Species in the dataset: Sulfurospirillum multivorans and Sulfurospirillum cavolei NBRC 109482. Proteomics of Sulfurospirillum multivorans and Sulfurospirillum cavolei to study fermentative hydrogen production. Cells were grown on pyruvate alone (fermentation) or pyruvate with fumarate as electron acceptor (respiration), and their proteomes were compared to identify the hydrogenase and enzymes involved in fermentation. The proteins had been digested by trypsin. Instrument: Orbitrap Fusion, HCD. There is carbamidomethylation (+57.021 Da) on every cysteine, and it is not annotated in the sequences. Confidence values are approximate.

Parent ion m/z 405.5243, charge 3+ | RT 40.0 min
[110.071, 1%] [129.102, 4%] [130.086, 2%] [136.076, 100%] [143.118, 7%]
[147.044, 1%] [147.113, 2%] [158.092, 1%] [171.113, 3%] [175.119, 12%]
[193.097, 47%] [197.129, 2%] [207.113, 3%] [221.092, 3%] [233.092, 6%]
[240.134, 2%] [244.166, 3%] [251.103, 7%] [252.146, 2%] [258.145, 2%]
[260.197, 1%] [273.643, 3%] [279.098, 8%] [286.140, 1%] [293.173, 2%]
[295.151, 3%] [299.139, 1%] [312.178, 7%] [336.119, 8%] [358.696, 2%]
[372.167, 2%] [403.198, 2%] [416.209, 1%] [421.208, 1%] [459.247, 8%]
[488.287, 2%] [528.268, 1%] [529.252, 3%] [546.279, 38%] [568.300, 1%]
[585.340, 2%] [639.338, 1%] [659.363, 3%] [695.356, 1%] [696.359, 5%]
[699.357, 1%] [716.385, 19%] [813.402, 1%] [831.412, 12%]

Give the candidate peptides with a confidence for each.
{"GYYDGISFHR": "near certain, 99%"}

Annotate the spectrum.
m/z 136.076: immonium Y
m/z 193.097: a2
m/z 546.279: y4
m/z 716.385: y6
m/z 175.119: y1
m/z 831.412: y7
m/z 279.098: internal-YD
m/z 336.119: internal-YDG
m/z 459.247: y3
m/z 143.118: internal-GI-CO
m/z 251.103: internal-YD-CO
m/z 312.178: y2
m/z 295.151: y2-NH3
m/z 659.363: y5
m/z 221.092: b2
m/z 529.252: y4-NH3
m/z 273.643: y4++
m/z 171.113: internal-GI
m/z 258.145: internal-GIS
m/z 358.696: y6++
m/z 240.134: internal-GIS-H2O
m/z 372.167: internal-SFH
m/z 699.357: y6-NH3
m/z 813.402: y7-H2O
m/z 528.268: y4-H2O
m/z 158.092: y1-NH3
m/z 110.071: immonium H
m/z 416.209: y7++
m/z 286.140: internal-DGI

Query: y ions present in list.
y1, y2, y3, y4, y5, y6 and y7.

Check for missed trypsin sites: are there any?
Zero missed sites.

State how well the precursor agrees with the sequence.
Calculated m/z: 405.5245; error: -0.5 ppm.